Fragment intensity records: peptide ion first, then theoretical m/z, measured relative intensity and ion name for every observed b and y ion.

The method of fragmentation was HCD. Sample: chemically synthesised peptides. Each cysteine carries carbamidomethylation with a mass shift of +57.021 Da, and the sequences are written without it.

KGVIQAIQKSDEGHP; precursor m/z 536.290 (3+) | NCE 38
116.071: 999 = y1
186.124: 84 = b2
253.130: 113 = y2
263.671: 113 = b5^2
285.192: 211 = b3
299.190: 28 = b6^2
310.151: 98 = y3
385.177: 42 = y7^2
398.276: 366 = b4
439.194: 98 = y4
505.749: 28 = y9^2
526.335: 239 = b5
527.324: 56 = b10^2
541.267: 56 = y10^2
554.221: 84 = y5
584.838: 70 = b11^2
597.372: 661 = b6
605.297: 42 = y11^2
641.253: 380 = y6
661.839: 56 = y12^2
677.870: 70 = b13^2
710.456: 324 = b7
739.884: 70 = y14^2
746.399: 70 = b14^2
769.348: 225 = y7
838.515: 141 = b8
897.406: 98 = y8
1010.490: 70 = y9
1081.527: 70 = y10
1209.586: 28 = y11

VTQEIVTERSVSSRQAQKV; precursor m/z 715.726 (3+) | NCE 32
118.086: 20 = y1
201.123: 210 = b2
246.181: 70 = y2
329.182: 30 = b3
458.225: 130 = b4
571.309: 40 = b5
623.355: 90 = y11^2
665.354: 40 = b12^2
687.876: 40 = y12^2
738.400: 310 = y13^2
787.934: 669 = y14^2
816.469: 20 = y7
844.476: 679 = y15^2
850.950: 130 = b15^2
886.469: 30 = b16^2
900.467: 110 = b8
903.501: 50 = y8
908.997: 969 = y16^2
950.498: 80 = b17^2
973.027: 999 = y17^2
1002.569: 20 = y9
1014.545: 80 = b18^2
1023.551: 559 = y18^2
1089.601: 30 = y10

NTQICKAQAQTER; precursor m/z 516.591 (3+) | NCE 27
175.119: 50 = y1
216.098: 240 = b2
267.138: 10 = y4^2
302.656: 20 = y5^2
304.162: 20 = y2
344.156: 100 = b3
366.685: 10 = y6^2
405.209: 120 = y3
408.705: 10 = b7^2
457.241: 50 = b4
466.251: 150 = y8^2
472.735: 10 = b8^2
508.253: 10 = b9^2
533.268: 160 = y4
546.267: 779 = y9^2
602.809: 999 = y10^2
604.305: 290 = y5
617.271: 10 = b5
666.838: 799 = y11^2
717.362: 80 = y12^2
732.363: 130 = y6
803.401: 140 = y7
816.403: 20 = b7
931.496: 50 = y8
1091.526: 30 = y9

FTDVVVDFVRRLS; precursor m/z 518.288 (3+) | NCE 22
249.123: 190 = b2
364.150: 40 = b3
389.240: 30 = y6^2
463.219: 20 = b4
496.288: 70 = y8^2
545.822: 210 = y9^2
595.356: 130 = y10^2
652.870: 999 = y11^2
703.394: 310 = y12^2

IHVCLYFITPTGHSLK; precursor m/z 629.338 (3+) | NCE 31
147.113: 100 = y1
251.150: 140 = b2
260.197: 20 = y2
347.229: 20 = y3
350.219: 90 = b3
370.208: 340 = y7^2
393.702: 60 = b6^2
420.732: 120 = y8^2
467.236: 30 = b7^2
484.288: 20 = y4
510.249: 110 = b4
541.309: 100 = y5
574.302: 70 = b9^2
623.333: 250 = b5
642.357: 100 = y6
739.410: 999 = y7
786.397: 410 = b6
840.457: 390 = y8
933.465: 559 = b7
953.541: 110 = y9
1046.549: 170 = b8
1100.610: 50 = y10

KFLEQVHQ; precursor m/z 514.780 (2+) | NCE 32
147.076: 376 = y1
276.171: 156 = b2
284.135: 999 = y2
383.204: 182 = y3
389.255: 104 = b3
441.745: 143 = b7^2
511.262: 143 = y4
640.305: 285 = y5
646.356: 65 = b5
745.424: 350 = b6
753.389: 830 = y6
882.483: 208 = b7
900.457: 675 = y7

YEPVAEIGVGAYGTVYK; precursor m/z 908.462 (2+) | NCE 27
147.113: 40 = y1
293.113: 290 = b2
310.176: 120 = y2
390.166: 90 = b3
409.245: 50 = y3
489.234: 80 = b4
510.292: 280 = y4
560.271: 120 = b5
567.314: 220 = y5
689.314: 180 = b6
730.377: 110 = y6
762.409: 749 = y15^2
801.414: 110 = y7
802.398: 140 = b7
858.436: 559 = y8
859.420: 250 = b8
957.504: 200 = y9
958.488: 130 = b9
1014.525: 999 = y10
1015.509: 480 = b10
1086.547: 10 = b11
1127.609: 420 = y11
1249.610: 10 = b12
1256.652: 320 = y12
1327.689: 480 = y13
1426.758: 70 = y14
1523.810: 180 = y15

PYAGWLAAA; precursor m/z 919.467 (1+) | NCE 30
261.123: 659 = b2
332.160: 999 = b3
389.182: 539 = b4
575.261: 649 = b5
688.345: 430 = b6
759.382: 210 = b7
830.420: 100 = b8

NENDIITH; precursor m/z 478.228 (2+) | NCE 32
156.077: 849 = y1
244.093: 250 = b2
257.124: 999 = y2
358.136: 30 = b3
370.208: 539 = y3
473.163: 60 = b4
483.293: 190 = y4
598.320: 190 = y5
712.362: 350 = y6
841.405: 80 = y7

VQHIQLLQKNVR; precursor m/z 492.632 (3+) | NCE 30
175.119: 50 = y1
228.134: 230 = b2
258.666: 20 = y4^2
274.187: 20 = y2
303.672: 40 = b5^2
322.696: 20 = y5^2
360.214: 10 = b6^2
365.193: 110 = b3
388.230: 110 = y3
435.780: 40 = y7^2
478.277: 40 = b4
499.809: 100 = y8^2
516.325: 200 = y4
556.351: 290 = y9^2
606.336: 70 = b5
624.880: 999 = y10^2
644.384: 260 = y5
688.910: 70 = y11^2
719.420: 110 = b6
757.468: 90 = y6
832.504: 30 = b7
870.552: 80 = y7
998.611: 170 = y8
1111.695: 30 = y9

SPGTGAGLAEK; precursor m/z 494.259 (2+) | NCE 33
147.113: 210 = y1
185.092: 390 = b2
242.114: 200 = b3
276.155: 140 = y2
343.161: 80 = b4
347.193: 260 = y3
373.706: 20 = y8^2
450.743: 989 = y10^2
460.277: 60 = y4
517.298: 220 = y5
588.335: 130 = y6
641.325: 30 = b8
645.357: 609 = y7
712.362: 20 = b9
746.404: 360 = y8
803.426: 999 = y9
841.405: 10 = b10
900.479: 50 = y10

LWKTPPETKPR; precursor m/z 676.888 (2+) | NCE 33
175.119: 285 = y1
272.172: 190 = y2
300.171: 238 = b2
412.735: 285 = y7^2
428.266: 95 = b3
501.314: 48 = y4
527.306: 95 = y9^2
529.313: 238 = b4
620.346: 48 = y10^2
727.410: 95 = y6
824.462: 999 = y7
925.510: 428 = y8
1053.605: 190 = y9

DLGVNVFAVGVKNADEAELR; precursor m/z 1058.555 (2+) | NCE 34
175.119: 140 = y1
229.118: 230 = b2
286.140: 549 = b3
288.203: 280 = y2
385.208: 200 = b4
417.246: 30 = y3
488.283: 140 = y4
499.251: 240 = b5
598.320: 280 = b6
601.312: 50 = y11^2
617.325: 460 = y5
650.846: 50 = y12^2
686.365: 70 = y13^2
732.352: 70 = y6
745.388: 60 = b7
759.899: 120 = y14^2
803.389: 120 = y7
809.433: 60 = y15^2
816.425: 70 = b8
866.455: 90 = y16^2
915.493: 30 = b9
915.989: 20 = y17^2
917.432: 290 = y8
944.500: 60 = y18^2
972.515: 10 = b10
1001.042: 40 = y19^2
1045.527: 360 = y9
1144.596: 130 = y10
1201.617: 999 = y11
1300.686: 480 = y12
1371.723: 529 = y13
1499.785: 20 = b15
1518.791: 569 = y14
1617.859: 100 = y15
1731.902: 120 = y16

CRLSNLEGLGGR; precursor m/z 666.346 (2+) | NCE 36
175.119: 545 = y1
317.139: 272 = b2
459.267: 636 = y5
588.310: 272 = y6
631.298: 91 = b5
701.394: 182 = y7
744.382: 91 = b6
815.437: 272 = y8
873.425: 454 = b7
902.469: 726 = y9
930.446: 272 = b8
1015.553: 999 = y10
1043.530: 91 = b9